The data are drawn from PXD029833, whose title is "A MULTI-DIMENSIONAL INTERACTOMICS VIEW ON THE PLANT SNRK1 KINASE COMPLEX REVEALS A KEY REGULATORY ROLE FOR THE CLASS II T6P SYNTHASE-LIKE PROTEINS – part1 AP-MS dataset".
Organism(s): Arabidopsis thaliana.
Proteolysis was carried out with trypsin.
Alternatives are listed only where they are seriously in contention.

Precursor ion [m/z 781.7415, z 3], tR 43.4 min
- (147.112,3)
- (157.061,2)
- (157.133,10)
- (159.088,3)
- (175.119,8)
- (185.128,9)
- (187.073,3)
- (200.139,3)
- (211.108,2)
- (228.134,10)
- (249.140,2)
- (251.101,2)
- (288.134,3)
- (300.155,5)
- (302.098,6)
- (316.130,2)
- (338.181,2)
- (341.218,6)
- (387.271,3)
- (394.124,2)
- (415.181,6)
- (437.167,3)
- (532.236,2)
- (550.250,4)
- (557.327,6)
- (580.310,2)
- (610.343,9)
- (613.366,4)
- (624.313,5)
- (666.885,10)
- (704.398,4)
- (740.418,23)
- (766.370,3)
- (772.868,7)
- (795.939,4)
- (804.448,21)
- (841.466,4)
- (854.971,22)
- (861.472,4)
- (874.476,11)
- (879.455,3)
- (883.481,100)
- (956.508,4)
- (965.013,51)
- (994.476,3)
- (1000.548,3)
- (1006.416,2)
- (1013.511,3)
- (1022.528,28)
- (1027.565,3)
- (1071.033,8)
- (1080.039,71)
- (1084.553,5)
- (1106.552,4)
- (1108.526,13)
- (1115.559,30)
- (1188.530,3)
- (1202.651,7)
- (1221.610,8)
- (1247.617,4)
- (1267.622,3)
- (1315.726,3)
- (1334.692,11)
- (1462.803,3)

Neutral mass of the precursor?
That works out to 2342.203 Da: (m/z − 1.00728) × 3.

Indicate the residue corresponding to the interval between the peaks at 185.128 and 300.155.
Taking the difference yields 115.027, in agreement with aspartate (D), residue mass 115.027.

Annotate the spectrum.
* 175.119 = y1+ +R
* 387.271 = y3+ +LV
* 613.366 = y5+ +PE
* 610.343 = y10++
* 666.885 = y11++ +I
* 740.418 = y12++ +F
* 804.448 = y13++ +Q
* 854.971 = y14++ +T
* 883.481 = y15++ +G
* 965.013 = y16++ +Y
* 1022.528 = y17++ +D
* 1080.039 = y18++ +D
* 1115.559 = y19++ +A
* 185.128 = b2+ +LA
* 300.155 = b3+ +D
* 415.181 = b4+ +D
* 1000.548 = y8-NH3+
* 1202.651 = y10-NH3+
* 1315.726 = y11-NH3+
* 1462.803 = y12-NH3+
* 795.939 = y13-NH3++
* 874.476 = y15-H2O++
* 956.508 = y16-NH3++
* 1071.033 = y18-H2O++
* 1106.552 = y19-H2O++
* 157.133 = a2+
* 187.073 = internal-AD
* 302.098 = internal-ADD
* 394.124 = internal-DDY
* 437.167 = internal-DYGT

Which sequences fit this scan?
* LADDYGTQFITTTFRPELVR [90%]

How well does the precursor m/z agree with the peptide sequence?
m/z calculated: 781.7375. Resulting error: +5.1 ppm.

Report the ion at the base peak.
That's y15++ at m/z 883.481, in other words the last 15 residues (GTQFITTTFRPELVR), charge 2+.

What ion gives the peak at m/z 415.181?
At m/z 415.181: b4+, corresponding to the first 4 residues (LADD), charge 1+.